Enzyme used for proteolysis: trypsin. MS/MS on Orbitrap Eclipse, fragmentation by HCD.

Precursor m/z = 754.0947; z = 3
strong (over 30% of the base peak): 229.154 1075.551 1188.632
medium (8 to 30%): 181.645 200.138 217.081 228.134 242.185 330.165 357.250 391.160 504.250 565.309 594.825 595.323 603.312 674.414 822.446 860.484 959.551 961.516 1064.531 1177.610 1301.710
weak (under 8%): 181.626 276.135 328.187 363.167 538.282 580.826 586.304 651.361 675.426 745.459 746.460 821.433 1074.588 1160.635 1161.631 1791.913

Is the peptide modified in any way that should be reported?
No.

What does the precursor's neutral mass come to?
The value is 2259.262 Da, the product of (m/z − 1.00728) and 3.

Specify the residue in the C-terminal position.
Leucine or isoleucine (L/I)

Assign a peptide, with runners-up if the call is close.
NISIHPLNEGLIVDAGFLKPL [almost certain, 99%]

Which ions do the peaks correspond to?
200.14 → a(2)
228.13 → b(2)
229.15 → y(2)
242.19 → LK internal
276.14 → AGF internal
328.19 → IVD internal
357.25 → y(3)
391.16 → DAGF internal
538.28 → b(10)²⁺
565.31 → b(5)
586.30 → b(11)-NH3²⁺
594.83 → b(11)²⁺
595.32 → b(11)²⁺ isotope
651.36 → b(12)²⁺
674.41 → y(6)
745.46 → y(7)
822.45 → b(16)²⁺
860.48 → y(8)
959.55 → y(9)
1075.55 → b(10)
1160.64 → a(11)
1161.63 → a(11) isotope
1188.63 → b(11)
1301.71 → b(12)

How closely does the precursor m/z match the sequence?
The error is -0.2 ppm, given a calculated m/z of 754.0948.

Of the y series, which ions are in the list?
y2, y3, y6, y7, y8 and y9.